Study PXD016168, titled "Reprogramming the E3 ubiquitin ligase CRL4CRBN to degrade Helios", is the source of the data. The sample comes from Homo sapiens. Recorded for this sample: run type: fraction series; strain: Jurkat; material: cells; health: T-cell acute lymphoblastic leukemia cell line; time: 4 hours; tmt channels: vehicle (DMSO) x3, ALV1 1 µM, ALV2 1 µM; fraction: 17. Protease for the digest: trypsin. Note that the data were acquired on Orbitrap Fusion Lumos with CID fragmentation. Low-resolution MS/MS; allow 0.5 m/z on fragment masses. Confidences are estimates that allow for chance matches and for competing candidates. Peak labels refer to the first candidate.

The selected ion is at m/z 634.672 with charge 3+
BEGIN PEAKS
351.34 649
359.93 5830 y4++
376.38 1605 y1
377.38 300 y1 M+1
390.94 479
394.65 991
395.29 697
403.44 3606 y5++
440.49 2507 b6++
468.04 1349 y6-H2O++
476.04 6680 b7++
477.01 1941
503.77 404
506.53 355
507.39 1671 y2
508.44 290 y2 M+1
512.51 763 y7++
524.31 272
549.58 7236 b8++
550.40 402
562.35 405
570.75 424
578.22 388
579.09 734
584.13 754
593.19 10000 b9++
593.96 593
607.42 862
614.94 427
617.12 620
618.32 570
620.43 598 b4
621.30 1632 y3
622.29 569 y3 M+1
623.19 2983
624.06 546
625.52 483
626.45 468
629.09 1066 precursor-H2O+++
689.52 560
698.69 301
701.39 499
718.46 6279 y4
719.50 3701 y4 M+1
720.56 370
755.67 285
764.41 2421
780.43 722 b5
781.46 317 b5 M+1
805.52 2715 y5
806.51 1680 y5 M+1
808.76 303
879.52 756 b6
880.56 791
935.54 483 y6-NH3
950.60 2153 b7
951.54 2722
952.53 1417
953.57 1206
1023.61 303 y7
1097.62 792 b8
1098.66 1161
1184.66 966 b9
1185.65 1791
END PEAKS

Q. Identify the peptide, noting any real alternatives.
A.
- (tmt)-YGVAC(cam)VAFSPNMK(tmt), probability 0.99

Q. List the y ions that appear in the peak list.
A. y1, y2, y3, y4, y5 and y7.